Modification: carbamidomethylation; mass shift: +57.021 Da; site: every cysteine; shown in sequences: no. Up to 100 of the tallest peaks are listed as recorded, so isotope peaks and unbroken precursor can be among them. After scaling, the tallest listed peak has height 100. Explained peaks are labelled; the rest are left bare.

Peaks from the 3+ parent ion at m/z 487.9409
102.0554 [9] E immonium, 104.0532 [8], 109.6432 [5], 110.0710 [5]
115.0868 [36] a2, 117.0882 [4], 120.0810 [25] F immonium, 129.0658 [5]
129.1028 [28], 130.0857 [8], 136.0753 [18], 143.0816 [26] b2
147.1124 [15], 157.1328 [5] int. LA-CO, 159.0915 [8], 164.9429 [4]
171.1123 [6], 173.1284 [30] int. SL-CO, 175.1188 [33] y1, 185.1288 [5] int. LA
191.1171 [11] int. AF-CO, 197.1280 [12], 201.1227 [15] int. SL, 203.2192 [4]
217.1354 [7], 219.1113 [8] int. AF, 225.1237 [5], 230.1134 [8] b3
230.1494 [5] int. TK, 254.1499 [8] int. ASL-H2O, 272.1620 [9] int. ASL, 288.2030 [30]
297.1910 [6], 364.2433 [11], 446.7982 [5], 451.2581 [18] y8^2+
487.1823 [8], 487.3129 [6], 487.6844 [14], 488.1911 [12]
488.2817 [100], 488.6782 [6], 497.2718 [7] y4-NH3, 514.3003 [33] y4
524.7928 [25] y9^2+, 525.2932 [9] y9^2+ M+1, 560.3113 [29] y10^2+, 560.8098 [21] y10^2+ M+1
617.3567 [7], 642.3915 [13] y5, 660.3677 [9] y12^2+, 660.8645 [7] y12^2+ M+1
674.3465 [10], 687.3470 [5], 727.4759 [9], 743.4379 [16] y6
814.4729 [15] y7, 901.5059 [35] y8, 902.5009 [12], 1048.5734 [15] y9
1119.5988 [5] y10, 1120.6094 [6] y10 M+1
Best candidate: AASLAFSATKPLER [99%]
PTMs: none; Molecular formula: C65H108N18O20; Monoisotopic mass: 1460.7987 Da; Mass error: +1.5 ppm; Explained intensity: 56%; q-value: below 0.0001

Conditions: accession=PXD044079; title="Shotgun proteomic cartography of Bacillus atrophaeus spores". The sample derives from Bacillus atrophaeus ATCC 9372. Sample details: strain: ATCC 9372; material: spores; extract: SDS-PAGE single band, trypsin digest. The digest was prepared with trypsin. Which instrument? Q Exactive HF.